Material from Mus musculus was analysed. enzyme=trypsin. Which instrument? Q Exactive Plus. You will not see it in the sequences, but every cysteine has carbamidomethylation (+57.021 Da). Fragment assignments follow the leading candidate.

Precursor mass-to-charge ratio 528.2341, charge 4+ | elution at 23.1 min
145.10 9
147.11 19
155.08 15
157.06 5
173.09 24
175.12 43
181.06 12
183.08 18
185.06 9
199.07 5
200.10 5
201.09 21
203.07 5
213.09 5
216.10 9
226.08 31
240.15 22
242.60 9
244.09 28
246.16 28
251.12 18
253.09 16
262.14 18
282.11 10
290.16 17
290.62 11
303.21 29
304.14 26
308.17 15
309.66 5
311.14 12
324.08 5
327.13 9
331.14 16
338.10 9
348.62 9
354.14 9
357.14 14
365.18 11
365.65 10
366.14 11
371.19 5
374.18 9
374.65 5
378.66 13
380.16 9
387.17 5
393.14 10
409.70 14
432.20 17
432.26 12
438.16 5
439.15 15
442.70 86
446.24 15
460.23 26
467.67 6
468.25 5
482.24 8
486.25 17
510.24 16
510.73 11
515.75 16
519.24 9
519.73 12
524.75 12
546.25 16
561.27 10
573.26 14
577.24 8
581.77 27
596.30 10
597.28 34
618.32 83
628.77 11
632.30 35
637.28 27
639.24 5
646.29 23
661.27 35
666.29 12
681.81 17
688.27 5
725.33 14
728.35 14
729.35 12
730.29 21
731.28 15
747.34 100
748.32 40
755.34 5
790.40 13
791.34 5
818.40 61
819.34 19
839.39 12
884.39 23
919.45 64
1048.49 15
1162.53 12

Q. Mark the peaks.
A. y1 (175.12) | y2 (303.21) | y3 (432.26) | y5 (618.32) | y5^2 (309.66) | y6^2 (374.18) | y7 (818.40) | y7^2 (409.70) | y8 (919.45) | y8^2 (460.23) | y9 (1048.49) | y9^2 (524.75) | y10 (1162.53) | y10^2 (581.77) | y11^2 (646.29) | y12^2 (681.81) | y13^2 (725.33) | b2 (304.14) | b3 (432.20) | b4 (546.25) | b5 (661.27) | b5^2 (331.14) | b6^2 (374.65) | b7 (819.34) | y6-18 (729.35) | y6-18^2 (365.18) | y9-18^2 (515.75) | y10-17^2 (573.26) | y11-18^2 (637.28) | b2-64 (240.15) | b4-64 (482.24) | b5-64 (597.28) | b6-18 (730.29) | b6-17 (731.28) | b6-18^2 (365.65) | b6-17^2 (366.14) | b7-64 (755.34) | b8-64 (884.39) | a7 (791.34) | TA-28 internal (145.10) | TA-18 internal (155.08) | TA internal (173.09) | AE-18 internal (183.08) | DS-18 internal (185.06) | AE internal (201.09) | DS internal (203.07) | EN-28 internal (216.10) | EN-18 internal (226.08) | EN internal (244.09)

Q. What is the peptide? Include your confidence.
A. RM(+15.99)QNDSAENETAEGEEKR (99%)